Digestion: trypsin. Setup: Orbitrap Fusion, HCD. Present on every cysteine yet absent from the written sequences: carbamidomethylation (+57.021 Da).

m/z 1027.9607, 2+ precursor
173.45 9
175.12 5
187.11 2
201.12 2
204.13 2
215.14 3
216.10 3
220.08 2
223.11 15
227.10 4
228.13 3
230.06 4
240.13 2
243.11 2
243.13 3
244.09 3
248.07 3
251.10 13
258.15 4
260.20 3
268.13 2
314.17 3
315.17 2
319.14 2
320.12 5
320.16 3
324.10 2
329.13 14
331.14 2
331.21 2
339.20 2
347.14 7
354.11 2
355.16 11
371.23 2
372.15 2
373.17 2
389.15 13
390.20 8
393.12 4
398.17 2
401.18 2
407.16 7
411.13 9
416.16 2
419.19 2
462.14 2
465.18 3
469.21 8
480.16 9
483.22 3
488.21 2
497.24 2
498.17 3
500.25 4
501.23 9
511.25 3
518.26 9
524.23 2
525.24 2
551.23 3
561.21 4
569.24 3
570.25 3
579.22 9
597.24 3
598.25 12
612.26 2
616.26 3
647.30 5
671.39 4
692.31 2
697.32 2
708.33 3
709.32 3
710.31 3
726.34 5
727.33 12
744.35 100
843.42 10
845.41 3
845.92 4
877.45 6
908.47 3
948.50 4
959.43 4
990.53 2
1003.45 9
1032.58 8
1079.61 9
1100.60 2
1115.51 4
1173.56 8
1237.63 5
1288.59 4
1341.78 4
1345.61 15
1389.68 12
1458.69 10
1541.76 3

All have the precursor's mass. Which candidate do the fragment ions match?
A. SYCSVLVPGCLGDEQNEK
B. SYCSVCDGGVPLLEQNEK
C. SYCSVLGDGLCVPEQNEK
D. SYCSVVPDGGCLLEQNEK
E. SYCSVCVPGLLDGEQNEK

It's C: SYCSVLGDGLCVPEQNEK. Ion matches (b and y): 10 for A, 8 for B, 15 for C, 8 for D and 8 for E.

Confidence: firm
Explained peaks:
m/z 187.11: int. SV
m/z 216.10: int. NE-CO
m/z 220.08: int. CS-CO
m/z 223.11: a(2)
m/z 227.10: int. PE
m/z 230.06: int. CS-H2O
m/z 243.11: int. QN
m/z 244.09: int. NE
m/z 248.07: int. CS
m/z 251.10: b(2)
m/z 258.15: y(2)-H2O
m/z 324.10: int. YC
m/z 329.13: int. CSV-H2O
m/z 331.14: int. GLC
m/z 347.14: int. CSV
m/z 355.16: int. PEQ
m/z 372.15: int. EQN
m/z 373.17: y(3)-NH3
m/z 390.20: y(3)
m/z 393.12: b(3)-H2O
m/z 411.13: b(3)
m/z 469.21: int. PEQN
m/z 480.16: b(4)-H2O
m/z 498.17: b(4)
m/z 500.25: y(4)-H2O
m/z 501.23: y(4)-NH3
m/z 518.26: y(4)
m/z 569.24: a(5)
m/z 579.22: b(5)-H2O
m/z 597.24: b(5)
m/z 598.25: int. PEQNE
m/z 647.30: y(5)
m/z 692.31: b(6)-H2O
m/z 710.31: b(6)
m/z 726.34: y(6)-H2O
m/z 727.33: y(6)-NH3
m/z 744.35: y(6)
m/z 843.42: y(7)
m/z 1003.45: y(8)
m/z 1173.56: y(10)
m/z 1288.59: y(11)
m/z 1345.61: y(12)
m/z 1458.69: y(13)